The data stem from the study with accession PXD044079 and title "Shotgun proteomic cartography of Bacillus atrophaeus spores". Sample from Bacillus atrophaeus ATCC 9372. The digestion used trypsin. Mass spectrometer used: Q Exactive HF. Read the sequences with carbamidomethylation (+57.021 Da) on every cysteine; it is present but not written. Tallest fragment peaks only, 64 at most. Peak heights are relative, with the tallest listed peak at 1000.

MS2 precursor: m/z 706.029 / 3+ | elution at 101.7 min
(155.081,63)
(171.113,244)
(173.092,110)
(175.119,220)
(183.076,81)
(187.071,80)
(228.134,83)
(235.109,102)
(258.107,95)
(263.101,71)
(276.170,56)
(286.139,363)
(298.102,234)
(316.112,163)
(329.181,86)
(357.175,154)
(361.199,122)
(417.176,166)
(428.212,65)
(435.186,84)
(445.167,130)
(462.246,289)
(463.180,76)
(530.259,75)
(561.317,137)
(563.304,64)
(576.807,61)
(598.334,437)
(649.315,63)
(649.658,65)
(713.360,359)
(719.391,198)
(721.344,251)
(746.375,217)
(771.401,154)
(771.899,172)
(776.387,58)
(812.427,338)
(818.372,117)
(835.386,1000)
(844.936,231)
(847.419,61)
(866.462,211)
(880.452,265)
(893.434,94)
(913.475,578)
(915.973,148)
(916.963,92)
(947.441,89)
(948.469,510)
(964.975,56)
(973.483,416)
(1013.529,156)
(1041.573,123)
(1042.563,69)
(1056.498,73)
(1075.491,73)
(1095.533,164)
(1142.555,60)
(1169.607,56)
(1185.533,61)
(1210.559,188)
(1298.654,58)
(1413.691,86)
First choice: GLDAAFKDEQKTVDFYLR
ID confidence: 99%
Not ruled out: none
PTMs: none | Formula: C96H146N24O30 | Theoretical neutral mass: 2115.0637 Da | Measured neutral mass: 2115.065 Da | Order taken from the database: G1-L2, F15-L17
Annotation:
- b2, 171.113
- y1, 175.119
- DA internal, 187.071
- DF-28 internal, 235.109
- EQ internal, 258.107
- DF internal, 263.101
- FK internal, 276.170
- b3, 286.139
- a4, 329.181
- b4, 357.175
- b5, 428.212
- y9-17^2+, 576.807
- y4, 598.334
- y5, 713.360
- y12^2+, 771.401
- y12^2+ 13C, 771.899
- y6, 812.427
- y13^2+, 844.936
- y14^2+, 880.452
- y7, 913.475
- y15^2+, 915.973
- b9, 947.441
- y16-17^2+, 964.975
- y16^2+, 973.483
- y8, 1041.573
- b10, 1075.491
- y10, 1298.654
- y11, 1413.691